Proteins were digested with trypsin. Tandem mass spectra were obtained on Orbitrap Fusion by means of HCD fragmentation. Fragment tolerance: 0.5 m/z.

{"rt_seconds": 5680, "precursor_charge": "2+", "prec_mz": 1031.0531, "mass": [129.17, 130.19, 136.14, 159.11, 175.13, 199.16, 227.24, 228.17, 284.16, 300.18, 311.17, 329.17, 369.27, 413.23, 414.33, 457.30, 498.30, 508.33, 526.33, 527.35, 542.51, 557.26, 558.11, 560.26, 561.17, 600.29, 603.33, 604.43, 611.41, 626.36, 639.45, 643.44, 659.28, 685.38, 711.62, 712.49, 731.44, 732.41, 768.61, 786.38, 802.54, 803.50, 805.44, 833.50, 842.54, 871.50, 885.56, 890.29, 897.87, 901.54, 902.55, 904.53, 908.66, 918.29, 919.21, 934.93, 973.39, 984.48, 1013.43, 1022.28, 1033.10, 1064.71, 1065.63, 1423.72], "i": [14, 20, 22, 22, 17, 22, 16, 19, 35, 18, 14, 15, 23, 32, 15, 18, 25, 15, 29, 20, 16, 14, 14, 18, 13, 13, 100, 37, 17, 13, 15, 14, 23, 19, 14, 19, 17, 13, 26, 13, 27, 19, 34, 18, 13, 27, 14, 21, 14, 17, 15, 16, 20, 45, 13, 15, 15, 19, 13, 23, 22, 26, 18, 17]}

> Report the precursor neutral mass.
Neutral mass = 2 × (m/z − 1.00728) = 2060.092 Da.

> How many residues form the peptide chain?
Peptide length = 19 residues.

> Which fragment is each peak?
603.33 = y5+, 918.29 = y17++, 604.43 = y5+ iso1, 284.16 = b3+, 526.33 = b5+, 802.54 = y7+, 768.61 = y14++, 1064.71 = y9+, 498.30 = a5+, 369.27 = a4+, 1022.28 = precursor-H2O++, 136.14 = immonium Y, 199.16 = a2+, 1065.63 = y9+ iso1, 611.41 = a6+, 731.44 = y6+, 175.13 = y1+, 901.54 = y8+, 227.24 = b2+, 639.45 = b6+, 508.33 = b5-H2O+

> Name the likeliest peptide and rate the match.
LLGLEIGADDYVAKPFSPR
ID confidence: confident, 99%